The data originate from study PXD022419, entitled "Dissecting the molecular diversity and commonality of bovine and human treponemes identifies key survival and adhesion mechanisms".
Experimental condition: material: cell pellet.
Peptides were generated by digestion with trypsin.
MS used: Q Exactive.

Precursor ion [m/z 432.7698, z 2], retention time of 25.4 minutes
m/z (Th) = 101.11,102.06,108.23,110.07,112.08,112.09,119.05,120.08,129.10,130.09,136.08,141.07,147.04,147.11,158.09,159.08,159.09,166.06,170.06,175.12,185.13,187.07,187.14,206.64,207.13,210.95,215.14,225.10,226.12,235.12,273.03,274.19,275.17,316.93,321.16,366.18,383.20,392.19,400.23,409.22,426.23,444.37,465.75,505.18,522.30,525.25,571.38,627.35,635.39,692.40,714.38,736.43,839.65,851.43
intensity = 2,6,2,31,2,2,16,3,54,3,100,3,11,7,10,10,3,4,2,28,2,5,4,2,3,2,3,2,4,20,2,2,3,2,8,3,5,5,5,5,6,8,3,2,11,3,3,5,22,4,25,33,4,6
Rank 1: KTIIAYR 99%
Modified residues: none
Molecular formula: C40H69N11O10
Calculated monoisotopic mass: 863.5229 Da
Precursor mass error: +2.5 ppm
Matched intensity: 45%
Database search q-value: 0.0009
Matched peaks: 101.11 (a1) | 112.09 (imm R-NH3) | 136.08 (imm Y) | 158.09 (y1-NH3) | 175.12 (y1) | 185.13 (int. IA) | 187.14 (int. TI-CO) | 215.14 (int. TI) | 321.16 (y2-NH3) | 392.19 (y3-NH3) | 409.22 (y3) | 522.30 (y4) | 635.39 (y5) | 736.43 (y6)